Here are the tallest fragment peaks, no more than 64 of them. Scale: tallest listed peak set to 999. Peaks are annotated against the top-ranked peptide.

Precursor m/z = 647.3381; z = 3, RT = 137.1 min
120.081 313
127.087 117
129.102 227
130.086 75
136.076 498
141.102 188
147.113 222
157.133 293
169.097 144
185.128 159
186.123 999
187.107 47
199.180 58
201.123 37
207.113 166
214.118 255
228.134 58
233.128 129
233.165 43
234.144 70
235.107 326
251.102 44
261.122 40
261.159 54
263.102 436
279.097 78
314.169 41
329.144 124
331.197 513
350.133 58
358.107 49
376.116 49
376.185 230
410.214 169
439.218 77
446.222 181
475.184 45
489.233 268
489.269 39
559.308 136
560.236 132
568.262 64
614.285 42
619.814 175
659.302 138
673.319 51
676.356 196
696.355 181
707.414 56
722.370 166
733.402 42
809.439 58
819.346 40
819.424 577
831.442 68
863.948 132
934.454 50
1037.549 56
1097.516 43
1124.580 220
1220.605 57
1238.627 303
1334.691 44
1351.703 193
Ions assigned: Imm-F at 120.081, y_1-H2O at 129.102, y_1-NH3 at 130.086, Imm-Y at 136.076, y_1 at 147.113, a_2 at 186.123, b_2 at 214.118, internal LN at 228.134, internal FL-CO at 233.165, internal DF-CO at 235.107, internal FL at 261.159, internal DF at 263.102, b_3 at 329.144, internal DFL at 376.185, y_3 at 439.218, internal DFLL at 489.269, y_4 at 568.262, y_10++ at 619.814, y_11++ at 676.356, y_5 at 696.355, y_6 at 809.439, y_14++ at 863.948, y_8 at 1037.549, y_9 at 1124.580, y_10-H2O at 1220.605, y_10 at 1238.627, y_11-NH3 at 1334.691, y_11 at 1351.703
Proposed sequence: NVDFLLNSDILKEYEK [0.99]
PTMs: none | Molecular formula: C88H138N20O29 | Calculated monoisotopic mass: 1938.9939 Da | Mass error: -0.7 ppm | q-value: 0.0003 | Protein match: 3,4-dihydroxy-2-butanone 4-phosphate synthase (ribB, B9L8Z6) | Measured neutral mass: 1938.992 Da | Residues whose order the peaks leave open: N1-V2, F4-L5, D9-I10, Y14-E15
Probably co-isolated: ALEMDVIAYDPYIDPSK [z=3] - b_2 at 185.128, y_2 at 234.144, b_3 at 314.169, y_3 at 331.197, y_4 at 446.222, y_5 at 559.308, b_5 at 560.236, b_6 at 659.302, y_6 at 722.370, y_7 at 819.424, y_8 at 934.454, y_9 at 1097.516

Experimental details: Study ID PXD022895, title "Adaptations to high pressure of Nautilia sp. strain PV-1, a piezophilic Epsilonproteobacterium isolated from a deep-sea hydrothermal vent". The material is from Nautilia sp. PV-1. Sample conditions: strain: PV-1; material: cells; genome: NZ_CP026530. The digestion used trypsin. Mass spectrometer: Q Exactive HF.